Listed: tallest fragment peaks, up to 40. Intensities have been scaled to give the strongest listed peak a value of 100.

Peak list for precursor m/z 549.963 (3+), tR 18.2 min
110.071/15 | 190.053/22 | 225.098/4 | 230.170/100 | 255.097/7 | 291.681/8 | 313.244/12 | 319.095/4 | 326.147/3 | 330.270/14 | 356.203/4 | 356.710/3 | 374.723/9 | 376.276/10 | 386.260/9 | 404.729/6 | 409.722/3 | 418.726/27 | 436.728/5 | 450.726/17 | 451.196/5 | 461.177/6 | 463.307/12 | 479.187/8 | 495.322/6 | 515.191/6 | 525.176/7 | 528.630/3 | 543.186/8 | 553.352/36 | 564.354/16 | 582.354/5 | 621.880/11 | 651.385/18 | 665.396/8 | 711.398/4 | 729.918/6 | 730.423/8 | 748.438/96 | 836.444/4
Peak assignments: 230.170 [intact tag]; 748.438 [y5]; 553.352 [y6^2]; 190.053 [b1]; 651.385 [y4]; 450.726 [b5^2]; 564.354 [y3]; 110.071 [H immonium]; 463.307 [y2]; 621.880 [y7^2]; 376.276 [y1]; 374.723 [y5^2]; 479.187 [b4-CH4SO]; 665.396 [y8^2]; 730.423 [y5-H2O]; 543.186 [b4]; 525.176 [b4-H2O]; 255.097 [b2-CH4SO]; 729.918 [y9^2]; 495.322 [internal HK(+229.16)]; 515.191 [a4]; 582.354 [internal SHK(+229.16)]; 836.444 [b5-CH4SO]; 225.098 [internal SH]; 711.398 [internal ESHK(+229.16)]; 319.095 [b2]; 528.630 [parent-CH4SO^3]
Interpretation: (+42.01)-M(+15.99)ESHK(+229.16)PSTSK(+229.16)
Reliability: secure
Chemical formula: C64[13C]8H120N16[15N]2O23S
Protein: Transmembrane protein 126A (Tmem126a, Q9D8Y1)
Residues: 1-10
Organism: Mus musculus
Order taken from the database: none

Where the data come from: Organisms in this study: Homo sapiens and Mus musculus. Recorded for this sample: method: TMT isobaric labelling, high pH reversed-phase fractionation, nanoLC-MS/MS DDA; fraction: fraction 10. enzyme=trypsin. The fragmentation method was HCD.